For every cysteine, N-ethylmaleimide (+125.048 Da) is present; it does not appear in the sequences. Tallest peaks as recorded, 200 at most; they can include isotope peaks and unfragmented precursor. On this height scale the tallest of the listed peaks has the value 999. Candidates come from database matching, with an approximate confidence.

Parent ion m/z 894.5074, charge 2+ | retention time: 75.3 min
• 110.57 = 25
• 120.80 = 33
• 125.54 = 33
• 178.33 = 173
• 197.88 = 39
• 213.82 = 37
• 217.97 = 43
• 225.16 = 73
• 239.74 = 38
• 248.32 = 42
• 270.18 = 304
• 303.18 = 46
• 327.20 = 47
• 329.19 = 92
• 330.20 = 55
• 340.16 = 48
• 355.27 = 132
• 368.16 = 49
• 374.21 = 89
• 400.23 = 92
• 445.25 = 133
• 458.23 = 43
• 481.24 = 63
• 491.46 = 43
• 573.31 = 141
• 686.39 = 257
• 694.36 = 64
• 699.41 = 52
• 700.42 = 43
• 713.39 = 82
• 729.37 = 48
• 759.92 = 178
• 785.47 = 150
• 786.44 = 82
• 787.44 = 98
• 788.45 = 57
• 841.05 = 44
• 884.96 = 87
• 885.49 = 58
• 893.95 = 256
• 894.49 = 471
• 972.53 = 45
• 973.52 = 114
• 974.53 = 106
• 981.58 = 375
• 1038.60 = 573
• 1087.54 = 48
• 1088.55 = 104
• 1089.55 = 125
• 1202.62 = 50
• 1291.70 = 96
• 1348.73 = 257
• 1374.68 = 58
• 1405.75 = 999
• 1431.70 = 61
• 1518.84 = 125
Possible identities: {"IGVIGGD(-h2o)GVGPVVLQAAQR": "very likely"}
Modified residues: dehydration on D7 | Calculated monoisotopic mass: 1787.0054 Da | Error: -2.9 ppm | Backbone bonds with an ion: 12 of 18 | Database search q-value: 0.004 | Precursor neutral mass: 1787.000 Da | Stretches of unproven order: I1-V3, D7-V9, P11-V12, Q18-R19
What each peak is: 270.18 is b3 | 303.18 is y2 | 374.21 is y3 | 445.25 is y4 | 573.31 is y5 | 686.39 is y6 | 759.92 is y16^2 | 785.47 is y7 | 981.58 is y9 | 1038.60 is y10 | 1291.70 is y13 | 1348.73 is y14 | 1405.75 is y15 | 1518.84 is y16

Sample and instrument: The study's record names Yarrowia lipolytica and Rhodotorula toruloides. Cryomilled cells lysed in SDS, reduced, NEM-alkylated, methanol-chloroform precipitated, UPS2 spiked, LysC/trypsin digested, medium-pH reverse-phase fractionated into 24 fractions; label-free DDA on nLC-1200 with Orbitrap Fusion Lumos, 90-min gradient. Experimental condition: strain: IFO0880; material: cells; method: label-free data-dependent acquisition, Orbitrap Fusion Lumos. Proteolytic enzyme: trypsin. Fragment ions were generated by HCD.